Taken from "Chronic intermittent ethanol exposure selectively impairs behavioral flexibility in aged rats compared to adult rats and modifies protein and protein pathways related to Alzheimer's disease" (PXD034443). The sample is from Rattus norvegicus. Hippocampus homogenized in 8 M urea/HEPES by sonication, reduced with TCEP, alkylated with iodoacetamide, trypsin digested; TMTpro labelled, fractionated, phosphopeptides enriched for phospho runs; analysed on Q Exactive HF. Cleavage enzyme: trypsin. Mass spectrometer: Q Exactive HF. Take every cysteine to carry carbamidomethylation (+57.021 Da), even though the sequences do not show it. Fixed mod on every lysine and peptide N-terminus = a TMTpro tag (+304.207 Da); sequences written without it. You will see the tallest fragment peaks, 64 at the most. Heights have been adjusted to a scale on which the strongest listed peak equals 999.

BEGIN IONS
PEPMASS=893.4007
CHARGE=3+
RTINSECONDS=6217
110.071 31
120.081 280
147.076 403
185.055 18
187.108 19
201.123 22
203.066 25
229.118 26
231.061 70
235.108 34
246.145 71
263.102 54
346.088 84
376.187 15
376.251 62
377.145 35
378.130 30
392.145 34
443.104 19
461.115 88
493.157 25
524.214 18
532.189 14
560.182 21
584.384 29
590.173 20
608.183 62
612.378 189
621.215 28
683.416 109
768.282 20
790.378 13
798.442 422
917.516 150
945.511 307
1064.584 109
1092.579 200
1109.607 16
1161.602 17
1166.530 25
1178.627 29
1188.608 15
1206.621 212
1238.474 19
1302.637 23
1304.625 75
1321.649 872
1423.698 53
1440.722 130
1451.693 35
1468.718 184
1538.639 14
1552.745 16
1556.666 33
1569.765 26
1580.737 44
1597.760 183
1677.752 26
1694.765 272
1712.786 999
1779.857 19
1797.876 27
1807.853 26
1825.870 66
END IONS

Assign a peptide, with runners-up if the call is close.
* AVHADFFNDFEDLFDDDDVQ (99%)

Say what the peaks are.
[(1712.786, "b(12)"), (1321.649, "b(9)"), (798.442, "b(5)"), (147.076, "y(1)"), (945.511, "b(6)"), (120.081, "immonium F"), (1694.765, "b(12)-H2O"), (1206.621, "b(8)"), (1092.579, "b(7)"), (612.378, "b(3)"), (1468.718, "b(10)"), (1597.760, "b(11)"), (917.516, "a(6)"), (1440.722, "a(10)"), (683.416, "b(4)"), (1064.584, "a(7)"), (461.115, "internal-DDDD"), (346.088, "internal-DDD"), (1304.625, "b(9)-NH3"), (246.145, "y(2)"), (231.061, "internal-DD"), (1825.870, "b(13)"), (376.251, "b(1)"), (263.102, "internal-DF"), (1580.737, "b(11)-NH3"), (377.145, "internal-FND"), (1451.693, "b(10)-NH3"), (392.145, "internal-DFE"), (235.108, "internal-DF-CO"), (110.071, "immonium H"), (378.130, "internal-FDD"), (584.384, "a(3)"), (1178.627, "a(8)"), (1797.876, "a(13)"), (229.118, "y(2)-NH3"), (1569.765, "a(11)"), (1807.853, "b(13)-H2O"), (493.157, "internal-FDDD"), (203.066, "internal-DD-CO"), (524.214, "internal-DFFN"), (376.187, "internal-DLF"), (1188.608, "b(8)-H2O"), (790.378, "b(11)-H2O(2+)")]